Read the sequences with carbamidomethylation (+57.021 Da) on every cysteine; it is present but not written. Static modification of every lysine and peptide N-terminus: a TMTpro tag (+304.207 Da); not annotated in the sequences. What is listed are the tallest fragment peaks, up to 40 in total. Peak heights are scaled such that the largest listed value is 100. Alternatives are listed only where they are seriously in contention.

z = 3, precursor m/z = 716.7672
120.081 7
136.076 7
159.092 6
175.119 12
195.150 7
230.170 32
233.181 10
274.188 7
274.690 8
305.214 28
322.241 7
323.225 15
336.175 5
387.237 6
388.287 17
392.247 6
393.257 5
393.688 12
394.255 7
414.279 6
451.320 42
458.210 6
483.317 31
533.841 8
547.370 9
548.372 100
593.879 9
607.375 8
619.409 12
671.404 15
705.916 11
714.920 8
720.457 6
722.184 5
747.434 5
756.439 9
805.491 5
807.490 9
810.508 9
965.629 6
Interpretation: KLDTFQSTAPK (prob. 0.99)
Calculated monoisotopic mass: 2147.2772 Da
Precursor error: +1.2 ppm
Protein match: ATP-dependent RNA helicase (Ddx24, A0A8I6AFW4)
Organism: Rattus norvegicus
Measured neutral mass: 2147.280 Da
Stretches of unproven order: K1-D3
Fragment matches: 120.081 imm(F), 274.690 y2²⁺, 305.214 whole tag, 451.320 y1, 483.317 b3²⁺, 533.841 b4²⁺, 548.372 y2, 607.375 b5²⁺, 619.409 y3, 671.404 b6²⁺, 705.916 b7-H2O²⁺, 714.920 b7²⁺, 720.457 y4, 756.439 b8-H2O²⁺, 807.490 y5, 965.629 b3

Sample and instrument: Organism of origin: Rattus norvegicus. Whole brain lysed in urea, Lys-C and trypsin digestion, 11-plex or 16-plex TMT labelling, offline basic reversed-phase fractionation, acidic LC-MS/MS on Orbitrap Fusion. Conditions of this sample: material: whole brain. Peptides were generated by digestion with trypsin. Instrument: Orbitrap Fusion, HCD.